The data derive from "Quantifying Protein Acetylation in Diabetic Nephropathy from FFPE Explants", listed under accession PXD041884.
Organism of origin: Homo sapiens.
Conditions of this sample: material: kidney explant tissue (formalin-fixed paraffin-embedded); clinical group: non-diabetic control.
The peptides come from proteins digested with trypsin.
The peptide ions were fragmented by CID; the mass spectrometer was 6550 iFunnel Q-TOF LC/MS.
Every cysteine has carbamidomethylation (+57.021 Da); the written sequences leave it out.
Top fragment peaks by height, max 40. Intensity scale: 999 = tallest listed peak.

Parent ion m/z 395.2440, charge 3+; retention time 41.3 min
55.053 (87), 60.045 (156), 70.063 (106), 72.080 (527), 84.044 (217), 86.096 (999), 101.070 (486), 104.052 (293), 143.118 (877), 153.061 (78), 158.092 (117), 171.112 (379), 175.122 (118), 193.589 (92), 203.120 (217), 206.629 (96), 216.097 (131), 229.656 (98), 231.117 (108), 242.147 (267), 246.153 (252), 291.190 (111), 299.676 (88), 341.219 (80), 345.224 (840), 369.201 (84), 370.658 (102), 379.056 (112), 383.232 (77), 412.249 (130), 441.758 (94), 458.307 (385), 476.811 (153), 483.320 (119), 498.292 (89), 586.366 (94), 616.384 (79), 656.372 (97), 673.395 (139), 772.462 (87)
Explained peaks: 60.05: immonium S, 72.08: immonium V, 84.04: immonium Q-NH3, 86.10: immonium L/I, 101.07: immonium Q, 143.12: a2+, 158.09: y1-NH3+, 171.11: b2+, 175.12: y1+, 216.10: int SQ, 229.66: y4++, 242.15: int IQ, 246.15: y2+, 341.22: int VIQ, 345.22: y3+, 412.25: b4+, 441.76: y8-H2O++, 458.31: y4+, 498.29: y9-H2O++, 586.37: y5+, 656.37: y6-NH3+, 673.40: y6+, 772.46: y7+
Suggested sequence: AVIQVSQIVAR (confidence 0.99)
PTMs: none
Elemental formula: C52H94N16O15
Monoisotopic mass: 1182.7085 Da
Precursor error: +1.4 ppm
Matched intensity: 77%
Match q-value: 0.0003
Protein's organism: Homo sapiens
Neutral mass: 1182.710 Da